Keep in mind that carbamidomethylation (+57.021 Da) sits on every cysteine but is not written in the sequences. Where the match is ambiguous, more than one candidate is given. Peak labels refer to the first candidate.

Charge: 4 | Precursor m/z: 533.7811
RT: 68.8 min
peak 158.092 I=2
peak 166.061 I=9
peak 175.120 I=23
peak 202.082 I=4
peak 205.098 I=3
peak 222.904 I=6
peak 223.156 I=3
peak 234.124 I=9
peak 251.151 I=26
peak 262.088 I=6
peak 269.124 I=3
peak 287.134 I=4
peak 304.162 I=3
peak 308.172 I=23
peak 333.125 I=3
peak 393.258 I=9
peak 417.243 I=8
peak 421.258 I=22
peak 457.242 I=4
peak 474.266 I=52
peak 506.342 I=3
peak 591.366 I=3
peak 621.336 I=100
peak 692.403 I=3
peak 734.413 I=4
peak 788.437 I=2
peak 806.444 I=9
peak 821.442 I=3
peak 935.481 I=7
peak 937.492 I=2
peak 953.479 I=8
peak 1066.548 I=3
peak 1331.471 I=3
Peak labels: 158.09 [y1-NH3]; 175.12 [y1]; 202.08 [NS internal]; 205.10 [FG internal]; 223.16 [a2]; 251.15 [b2]; 287.13 [y2-NH3]; 304.16 [y2]; 308.17 [b3]; 393.26 [a4]; 417.24 [y3]; 421.26 [b4]; 457.24 [y4-NH3]; 474.27 [y4]; 591.37 [b6]; 621.34 [y5]; 692.40 [b7]; 734.41 [y6]; 788.44 [b8-H2O]; 806.44 [b8]; 821.44 [y7]; 935.48 [y8]; 937.49 [b9]; 1066.55 [p(2+)]
Assignment: LHGLIGTNMIM[Oxidation]NSIFGLER, 55%; else LHGLIGTNM[Oxidation]IMNSIFGLER, 45%
Protein match: Cyclic di-AMP receptor B (darB, O31698) | Residues: 57-75 | Organism: Bacillus subtilis

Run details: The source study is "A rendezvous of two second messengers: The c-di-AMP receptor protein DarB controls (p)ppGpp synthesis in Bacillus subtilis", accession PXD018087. The sample was sourced from Bacillus subtilis subsp. subtilis str. 168. Recorded for this sample: strain: 168; material: affinity pull-down eluate; extract: SDS-PAGE gel band, in-gel trypsin digest. The proteins were cleaved with trypsin. The data were collected using HCD fragmentation.